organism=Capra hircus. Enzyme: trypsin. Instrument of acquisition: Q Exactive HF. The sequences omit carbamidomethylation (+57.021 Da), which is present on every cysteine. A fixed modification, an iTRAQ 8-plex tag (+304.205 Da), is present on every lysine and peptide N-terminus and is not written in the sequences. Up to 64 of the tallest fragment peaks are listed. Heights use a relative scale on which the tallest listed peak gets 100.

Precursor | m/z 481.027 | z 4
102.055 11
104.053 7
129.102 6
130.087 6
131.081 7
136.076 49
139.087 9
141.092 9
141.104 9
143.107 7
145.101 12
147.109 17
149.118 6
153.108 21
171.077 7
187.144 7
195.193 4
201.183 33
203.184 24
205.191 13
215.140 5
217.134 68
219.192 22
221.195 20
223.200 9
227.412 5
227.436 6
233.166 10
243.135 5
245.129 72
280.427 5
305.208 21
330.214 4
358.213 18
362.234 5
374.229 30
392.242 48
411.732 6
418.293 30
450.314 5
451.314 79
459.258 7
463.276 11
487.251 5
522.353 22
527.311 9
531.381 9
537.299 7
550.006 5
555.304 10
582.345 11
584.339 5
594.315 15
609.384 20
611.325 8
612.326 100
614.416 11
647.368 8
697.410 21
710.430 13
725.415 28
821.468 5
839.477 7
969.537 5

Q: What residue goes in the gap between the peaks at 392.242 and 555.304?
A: They sit 163.062 apart, and that matches tyrosine (Y) (residue mass 163.063).

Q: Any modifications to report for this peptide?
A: Modifications to report: none.

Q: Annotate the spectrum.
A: Imm-E at 102.055; Imm-Y at 136.076; internal IPF at 358.213; b_1 at 392.242; y_5-NH3^2 at 411.732; y_1 at 451.314; internal PFIE at 487.251; y_2 at 522.353; a_2 at 527.311; b_2-H2O at 537.299; b_2 at 555.304; a_3 at 584.339; b_3-H2O at 594.315; y_3 at 609.384; b_3 at 612.326; y_4 at 710.430; b_4 at 725.415; y_5-H2O at 821.468; y_5 at 839.477; b_6 at 969.537

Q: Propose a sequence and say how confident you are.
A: SYGIPFIETSAK
Match confidence: 0.99
Runners-up: none

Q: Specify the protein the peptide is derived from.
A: KRAS proto-onco, GTPase (KRAS, A0A8C2SJX5), residues 338 to 349; the same sequence is also encoded elsewhere (other genes: 1).

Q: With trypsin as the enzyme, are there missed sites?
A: No site was missed.